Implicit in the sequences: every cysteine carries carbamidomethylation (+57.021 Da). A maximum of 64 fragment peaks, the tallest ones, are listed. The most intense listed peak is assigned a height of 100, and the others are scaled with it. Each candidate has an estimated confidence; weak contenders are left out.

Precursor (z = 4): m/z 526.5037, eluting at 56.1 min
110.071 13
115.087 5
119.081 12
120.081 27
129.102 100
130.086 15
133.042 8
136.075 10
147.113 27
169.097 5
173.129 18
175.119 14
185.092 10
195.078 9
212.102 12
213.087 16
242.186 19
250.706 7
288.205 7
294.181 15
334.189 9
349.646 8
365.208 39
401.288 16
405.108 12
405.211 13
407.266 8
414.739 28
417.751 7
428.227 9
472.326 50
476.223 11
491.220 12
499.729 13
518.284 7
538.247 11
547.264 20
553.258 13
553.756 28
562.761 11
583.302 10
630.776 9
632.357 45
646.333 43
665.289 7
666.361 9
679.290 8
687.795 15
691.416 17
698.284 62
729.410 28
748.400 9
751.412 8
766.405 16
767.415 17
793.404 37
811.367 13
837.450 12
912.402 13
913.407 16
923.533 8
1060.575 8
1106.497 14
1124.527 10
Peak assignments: 110.071 imm H, 120.081 imm F, 133.042 imm C(cam), 136.075 imm Y, 169.097 b2-NH3, 175.119 y1, 288.205 y2, 365.208 y6²⁺, 401.288 y3, 428.227 b4-H2O, 472.326 y4, 491.220 b13³⁺, 499.729 b9²⁺, 553.258 y14³⁺, 583.302 b5, 630.776 b11²⁺, 632.357 y5, 679.290 b12-NH3²⁺, 687.795 b12²⁺, 729.410 y6
Peptide: KGYPHTGPCFDNPCAILR
Certainty: 99%
Elemental formula: C92H139N27O26S2; Precursor error: +1.5 ppm; Share of listed intensity explained: 32%; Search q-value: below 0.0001; Protein match: poly(ADP-ribose) glycohydrolase (TGME49_280380, A0A125YTH0); Residues: 33-50; Taxon: Toxoplasma gondii; Precursor neutral mass: 2101.986 Da

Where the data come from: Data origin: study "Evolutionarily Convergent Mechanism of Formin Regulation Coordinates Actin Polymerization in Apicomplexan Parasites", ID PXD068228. Sample: Toxoplasma gondii ME49. Sample conditions: strain: ME49; extract: in-gel tryptic digest. Proteins were subjected to digestion with trypsin. Spectrometer: Orbitrap Eclipse.